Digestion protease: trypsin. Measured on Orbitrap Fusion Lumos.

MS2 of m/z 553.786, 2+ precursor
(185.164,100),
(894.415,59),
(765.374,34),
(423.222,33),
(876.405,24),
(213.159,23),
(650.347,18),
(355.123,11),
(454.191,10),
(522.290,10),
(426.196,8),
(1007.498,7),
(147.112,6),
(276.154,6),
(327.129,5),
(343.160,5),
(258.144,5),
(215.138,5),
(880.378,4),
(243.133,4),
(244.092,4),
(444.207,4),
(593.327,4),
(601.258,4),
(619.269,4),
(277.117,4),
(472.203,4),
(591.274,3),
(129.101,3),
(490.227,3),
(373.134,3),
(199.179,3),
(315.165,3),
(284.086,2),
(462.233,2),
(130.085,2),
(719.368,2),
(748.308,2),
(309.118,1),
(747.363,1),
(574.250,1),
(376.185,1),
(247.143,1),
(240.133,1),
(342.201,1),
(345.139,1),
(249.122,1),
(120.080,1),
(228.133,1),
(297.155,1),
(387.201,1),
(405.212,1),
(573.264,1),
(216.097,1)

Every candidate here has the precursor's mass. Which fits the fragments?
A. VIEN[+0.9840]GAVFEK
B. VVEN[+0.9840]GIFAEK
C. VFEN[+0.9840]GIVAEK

VIEN[+0.9840]GAVFEK, candidate A. Matched b and y ions stand at 11 for A, 3 for B and 5 for C.

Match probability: 99%
Fragment ions:
ion	m/z
a2	185.164
y8	894.415
y7	765.374
y3	423.222
y8-H2O	876.405
b2	213.159
y6	650.347
y4	522.290
y9	1007.498
y1	147.112
y2	276.154
int. N[+0.9840]GAV	343.160
y2-H2O	258.144
int. IE-CO	215.138
int. IE	243.133
int. N[+0.9840]GA	244.092
y5	593.327
int. FE	277.117
y1-H2O	129.101
int. EN[+0.9840]GA	373.134
y1-NH3	130.085
y7-H2O	747.363
int. VFE	376.185
int. VF	247.143
b3	342.201
int. FE-CO	249.122
imm F	120.080
int. GAV	228.133
y3-H2O	405.212